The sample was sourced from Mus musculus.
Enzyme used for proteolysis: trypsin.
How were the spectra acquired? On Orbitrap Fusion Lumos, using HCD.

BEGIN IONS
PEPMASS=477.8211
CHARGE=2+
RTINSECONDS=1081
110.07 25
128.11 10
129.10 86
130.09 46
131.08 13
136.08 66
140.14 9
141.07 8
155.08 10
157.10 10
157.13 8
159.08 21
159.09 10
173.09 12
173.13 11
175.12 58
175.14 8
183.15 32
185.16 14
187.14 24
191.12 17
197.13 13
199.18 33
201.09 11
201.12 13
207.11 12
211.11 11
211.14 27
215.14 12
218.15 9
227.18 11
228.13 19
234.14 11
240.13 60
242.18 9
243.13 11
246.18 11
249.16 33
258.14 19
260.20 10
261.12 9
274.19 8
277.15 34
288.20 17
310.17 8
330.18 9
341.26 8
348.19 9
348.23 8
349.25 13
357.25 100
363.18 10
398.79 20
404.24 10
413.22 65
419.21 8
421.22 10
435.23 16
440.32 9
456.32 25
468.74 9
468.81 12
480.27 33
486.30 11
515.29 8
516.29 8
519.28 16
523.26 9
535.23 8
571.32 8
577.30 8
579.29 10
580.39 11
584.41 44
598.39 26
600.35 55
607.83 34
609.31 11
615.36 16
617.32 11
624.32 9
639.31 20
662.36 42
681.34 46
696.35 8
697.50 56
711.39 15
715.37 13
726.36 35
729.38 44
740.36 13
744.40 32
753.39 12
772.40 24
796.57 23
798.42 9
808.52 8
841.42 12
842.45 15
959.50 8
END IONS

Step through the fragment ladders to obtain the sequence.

Precursor neutral mass is 953.628 Da (m/z 477.8211, charge state 2+).

Reading from the C-terminal end, the y series starts at water plus a proton (19.018):
y2 260.20: +241.18 = a gap consistent with K + L/I
y3 357.25: +97.05 = P
y4 456.32: +99.07 = V
y5 584.41: +128.09 = K
y6 697.50: +113.09 = L/I
y7 796.57: +99.07 = V
Step from the final y ion to the whole peptide (MH+): 158.06 = a gap consistent with A + S, or G + T

b series, N-terminal residue first, counted from a proton (1.007):
b2 159.08: +158.07 = a gap consistent with A + S, or G + T
b3 258.14: +99.06 = V
b 598.39: +340.25 = an open gap
b 808.52: +210.13 = a gap consistent with L/I + P
(MH+ - H2O) less the final b ion: 128.10 = K

Across the two ladders, b 808.52 to the complement of y 260.20: 113.08 = L/I

Combined: [gap 158.07]VLKVPLK. These steps give only the mass of each gap. L = Leu or Ile.

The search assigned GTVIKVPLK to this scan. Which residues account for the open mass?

Gap 158.07 -> GT (158.069)
Total: 953.627 Da calculated, 953.628 Da from the precursor.

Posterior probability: 99%
Assigned peaks: y3+ 357.25; y1-H2O+ 129.10; b3-H2O+ 240.13; y6+ 697.50; y1-NH3+ 130.09; y5+ 584.41; b6+ 598.39; y4+ 456.32; y7+ 796.57; b2+ 159.08; y7++ 398.79; b3+ 258.14; a2+ 131.08; y6++ 349.25; precursor-H2O++ 468.81; b6-H2O+ 580.39; y2+ 260.20; internal VIKV 440.32; y2-H2O+ 242.18; b7++ 348.23; b8+ 808.52; b2-H2O+ 141.07; internal VIK 341.26